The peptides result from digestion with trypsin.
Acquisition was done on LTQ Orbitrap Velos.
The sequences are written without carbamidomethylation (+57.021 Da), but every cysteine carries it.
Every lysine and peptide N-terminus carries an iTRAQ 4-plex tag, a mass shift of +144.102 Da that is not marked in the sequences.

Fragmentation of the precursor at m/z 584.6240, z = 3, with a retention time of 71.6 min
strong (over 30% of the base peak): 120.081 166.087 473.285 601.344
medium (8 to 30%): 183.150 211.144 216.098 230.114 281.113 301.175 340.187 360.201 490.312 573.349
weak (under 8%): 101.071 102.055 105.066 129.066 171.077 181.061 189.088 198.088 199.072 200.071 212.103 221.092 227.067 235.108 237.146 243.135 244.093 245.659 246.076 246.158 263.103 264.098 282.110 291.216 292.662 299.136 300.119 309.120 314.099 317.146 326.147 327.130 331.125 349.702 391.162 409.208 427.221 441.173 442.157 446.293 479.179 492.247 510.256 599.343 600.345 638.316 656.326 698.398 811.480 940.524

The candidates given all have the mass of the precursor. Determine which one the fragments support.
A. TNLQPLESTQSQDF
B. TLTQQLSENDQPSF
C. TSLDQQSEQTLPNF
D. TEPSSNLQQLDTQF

A

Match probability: 0.99
Peak assignments:
m/z 166.09: y(1)
m/z 281.11: y(2)
m/z 246.16: b(1)
m/z 360.20: b(2)
m/z 473.29: b(3)
m/z 601.34: b(4)
m/z 698.40: b(5)
m/z 811.48: b(6)
m/z 940.52: b(7)
m/z 263.10: y(2)-18
m/z 391.16: y(3)-18
m/z 479.18: y(4)-17
m/z 573.35: a(4)
m/z 171.08: internal-ST-18
m/z 183.15: internal-PL-28
m/z 189.09: internal-ST
m/z 198.09: internal-QS-18
m/z 211.14: internal-PL
m/z 212.10: internal-TQ-18
m/z 216.10: internal-QS
m/z 230.11: internal-TQ
m/z 243.14: internal-LE
m/z 244.09: internal-QD
m/z 299.14: internal-STQ-18
m/z 317.15: internal-STQ
m/z 331.13: internal-SQD
m/z 340.19: internal-PLE
m/z 427.22: internal-PLES
m/z 656.33: internal-PLESTQ
m/z 101.07: imm Q
m/z 102.06: imm E
m/z 120.08: imm F